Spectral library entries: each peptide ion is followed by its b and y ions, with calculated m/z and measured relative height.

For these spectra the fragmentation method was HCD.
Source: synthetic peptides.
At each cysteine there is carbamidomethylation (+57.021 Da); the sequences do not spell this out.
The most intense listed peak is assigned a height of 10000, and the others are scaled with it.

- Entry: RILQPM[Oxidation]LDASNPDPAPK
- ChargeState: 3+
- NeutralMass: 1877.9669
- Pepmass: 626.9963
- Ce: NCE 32
# m/z  Relative  annotation
147.1128  400  y1
244.1656  3401  y2
256.1712  1100  b4(2+)
270.1924  300  b2
304.6976  1400  b5(2+)
312.6712  600  y6(2+)
315.2027  200  y3
369.6927  100  y7(2+)
378.2153  1000  b6(2+)
383.2765  1500  b3
412.2554  6099  y4
434.7573  100  b7(2+)
492.2708  300  b8(2+)
511.3351  10000  b4
527.2824  200  y5
527.7893  300  b9(2+)
571.3054  100  b10(2+)
624.3351  3000  y6
684.8268  400  y13(2+)
738.3781  900  y7
755.4233  1600  b6
825.4101  1200  y8
868.5073  300  b7
896.4472  1000  y9
983.5342  600  b8
1011.4742  1200  y10
1054.5714  300  b9
1124.5582  700  y11
1255.6464  200  b11

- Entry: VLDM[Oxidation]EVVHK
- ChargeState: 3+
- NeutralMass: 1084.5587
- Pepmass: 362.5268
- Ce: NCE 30
# m/z  Relative  annotation
147.1128  4800  y1
213.1598  1400  b2
284.1717  10000  y2
328.1867  1500  b3
379.6969  2400  y6(2+)
383.2401  5898  y3
437.2104  3799  y7(2+)
475.2221  1000  b4
482.3085  3899  y4
493.7524  1700  y8(2+)
604.2647  1000  b5
611.3511  6299  y5
703.3331  400  b6
758.3865  2500  y6
873.4135  3799  y7

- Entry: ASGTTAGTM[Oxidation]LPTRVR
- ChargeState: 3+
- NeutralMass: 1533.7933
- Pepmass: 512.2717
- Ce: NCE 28
# m/z  Relative  annotation
159.0764  2100  b2
175.1190  800  y1
216.0979  500  b3
317.1456  800  b4
418.1932  200  b5
444.7578  200  y7(2+)
495.2817  500  y8(2+)
523.7924  6699  y9(2+)
559.3110  8301  y10(2+)
609.8348  9199  y11(2+)
660.3586  2500  y12(2+)
688.8694  10000  y13(2+)
732.3854  2600  y14(2+)

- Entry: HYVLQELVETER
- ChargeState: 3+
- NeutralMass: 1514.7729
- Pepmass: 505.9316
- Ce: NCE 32
# m/z  Relative  annotation
175.1190  1500  y1
257.1446  300  b4(2+)
301.1295  2300  b2
304.1616  400  y2
317.1638  400  y5(2+)
321.1739  900  b5(2+)
385.6952  700  b6(2+)
400.1979  3000  b3
405.2092  2900  y3
442.2372  100  b7(2+)
513.2820  4099  b4
534.2518  8198  y4
633.3203  10000  y5
641.3406  2700  b5
746.4043  2300  y6
770.3832  6802  b6
875.4469  1700  y7
883.4672  1500  b7

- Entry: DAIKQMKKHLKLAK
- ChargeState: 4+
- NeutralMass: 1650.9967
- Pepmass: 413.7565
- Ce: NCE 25
# m/z  Relative  annotation
147.1128  946  y1
187.0713  1487  b2
218.1499  270  y2
230.1681  135  y4(2+)
286.7101  811  y5(2+)
300.1554  405  b3
331.2340  946  y3
355.2396  405  y6(2+)
398.5656  946  b10(3+)
408.2258  676  b7(2+)
408.9251  270  y10(3+)
419.2871  540  y7(2+)
441.2639  946  b11(3+)
451.6235  3513  y11(3+)
459.3289  676  y4
472.2733  270  b8(2+)
478.9586  405  b12(3+)
489.3182  10000  y12(3+)
502.6377  1487  b13(3+)
512.9972  1757  y13(3+)
540.8028  540  b9(2+)
548.8548  405  y9(2+)
556.3090  270  b5
572.4130  270  y5
597.3448  540  b10(2+)
612.8841  1216  y10(2+)
676.9316  405  y11(2+)

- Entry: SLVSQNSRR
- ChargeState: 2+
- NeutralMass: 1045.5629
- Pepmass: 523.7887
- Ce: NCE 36
# m/z  Relative  annotation
175.1190  7402  y1
201.1234  10000  b2
300.1918  1200  b3
374.1964  1000  y6(2+)
423.7307  2500  y7(2+)
515.2824  3601  b5
747.3856  2600  y6
846.4540  2300  y7

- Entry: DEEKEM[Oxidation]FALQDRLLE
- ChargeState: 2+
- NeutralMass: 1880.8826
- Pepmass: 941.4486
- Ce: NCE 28
# m/z  Relative  annotation
148.0604  200  y1
245.0768  3999  b2
261.1445  700  y2
374.1194  3501  b3
374.2286  200  y3
502.2144  1600  b4
530.3297  5298  y4
631.2570  5098  b5
645.3566  4099  y5
754.8925  8301  y12(2+)
773.4152  5601  y6
778.2924  2300  b6
811.3799  5400  b13(2+)
819.4138  7300  y13(2+)
867.9220  10000  b14(2+)
883.9351  4299  y14(2+)
886.4993  6099  y7
925.3608  1700  b7
957.5364  6899  y8
996.3979  1500  b8
1104.6047  4700  y9
1109.4819  1200  b9
1237.5405  700  b10
1251.6401  3201  y10
1352.5675  900  b11
1380.6827  3799  y11
1508.7777  500  y12

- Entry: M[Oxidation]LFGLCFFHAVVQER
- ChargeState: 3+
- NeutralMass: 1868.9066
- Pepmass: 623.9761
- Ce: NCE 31
# m/z  Relative  annotation
175.1190  1200  y1
261.1267  2400  b2
304.1616  100  y2
408.1952  1200  b3
419.7301  900  y7(2+)
432.2201  800  y3
493.2643  500  y8(2+)
531.2885  1000  y4
566.7985  600  y9(2+)
578.3007  1000  b5
630.3569  1600  y5
646.8138  3201  y10(2+)
701.3940  3301  y6
703.3559  1200  y11(2+)
731.8666  6099  y12(2+)
805.4008  10000  y13(2+)
838.4530  2400  y7
861.9429  1500  y14(2+)
985.5214  1700  y8
1132.5898  1000  y9
1292.6205  200  y10

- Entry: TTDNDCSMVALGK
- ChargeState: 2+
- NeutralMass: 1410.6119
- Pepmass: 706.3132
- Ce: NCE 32
# m/z  Relative  annotation
147.1128  1700  y1
203.1026  3501  b2
204.1343  10000  y2
317.2183  4800  y3
318.1296  700  b3
388.2554  8101  y4
432.1725  400  b4
487.3239  2600  y5
547.1995  1100  b5
618.3643  1400  y6
655.7894  200  y12(2+)
705.3964  3101  y7
707.2301  200  b6
794.2621  200  b7
865.4270  3101  y8
925.3026  200  b8
980.4540  2100  y9
1094.4969  1700  y10
1209.5238  3101  y11
1310.5715  200  y12

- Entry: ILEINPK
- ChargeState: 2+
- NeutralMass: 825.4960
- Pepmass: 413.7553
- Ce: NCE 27
# m/z  Relative  annotation
147.1128  200  y1
227.1754  2200  b2
244.1656  3000  y2
356.2180  300  b3
357.2133  400  y6(2+)
358.2085  1200  y3
471.2926  1899  y4
600.3351  10000  y5
713.4192  6001  y6